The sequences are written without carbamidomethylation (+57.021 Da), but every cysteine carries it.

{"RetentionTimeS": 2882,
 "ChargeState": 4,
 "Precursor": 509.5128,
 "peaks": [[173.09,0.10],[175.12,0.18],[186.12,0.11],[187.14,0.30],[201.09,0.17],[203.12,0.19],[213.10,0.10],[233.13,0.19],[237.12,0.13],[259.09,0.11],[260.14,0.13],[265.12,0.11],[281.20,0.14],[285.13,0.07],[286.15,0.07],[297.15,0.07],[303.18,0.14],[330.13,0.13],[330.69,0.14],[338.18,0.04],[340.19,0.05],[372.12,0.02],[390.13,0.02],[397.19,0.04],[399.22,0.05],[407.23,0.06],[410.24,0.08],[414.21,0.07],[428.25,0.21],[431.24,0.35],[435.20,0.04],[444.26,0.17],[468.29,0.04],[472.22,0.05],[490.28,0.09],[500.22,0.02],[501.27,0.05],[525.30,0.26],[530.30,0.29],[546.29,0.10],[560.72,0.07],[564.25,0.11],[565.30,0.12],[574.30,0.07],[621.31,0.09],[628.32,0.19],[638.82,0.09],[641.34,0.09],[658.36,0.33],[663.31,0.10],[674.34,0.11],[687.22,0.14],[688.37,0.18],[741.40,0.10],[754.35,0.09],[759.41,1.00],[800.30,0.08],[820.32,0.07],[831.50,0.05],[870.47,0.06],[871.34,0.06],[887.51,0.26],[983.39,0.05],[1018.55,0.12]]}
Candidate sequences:
* GKLEPYAEEMKTQVQQR (99%)
Calculated monoisotopic mass: 2034.0204 Da; Precursor mass error: +0.8 ppm; Explained intensity: 64%; Neutral mass: 2034.022 Da
Identified fragments:
175.12 → y1
303.18 → y2
431.24 → y3
530.30 → y4
658.36 → y5
887.51 → y7
444.26 → y7²⁺
1018.55 → y8
340.19 → y8³⁺
574.30 → y9²⁺
674.34 → y11²⁺
186.12 → b2
428.25 → b4
525.30 → b5
688.37 → b6
759.41 → b7
638.82 → b11²⁺
286.15 → y2-NH3
414.21 → y3-NH3
641.34 → y5-NH3
870.47 → y7-NH3
501.27 → y8-NH3²⁺
565.30 → y9-H2O²⁺
281.20 → b3-H2O
410.24 → b4-H2O
741.40 → b7-H2O
173.09 → internal AE-CO
201.09 → internal AE
259.09 → internal EE
260.14 → internal MK
330.13 → internal AEE

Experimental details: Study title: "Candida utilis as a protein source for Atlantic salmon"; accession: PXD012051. The sample analysed here came from Salmo salar. Sample details: material: blood plasma. Peptides were produced with trypsin as the protease. Which instrument? Q Exactive.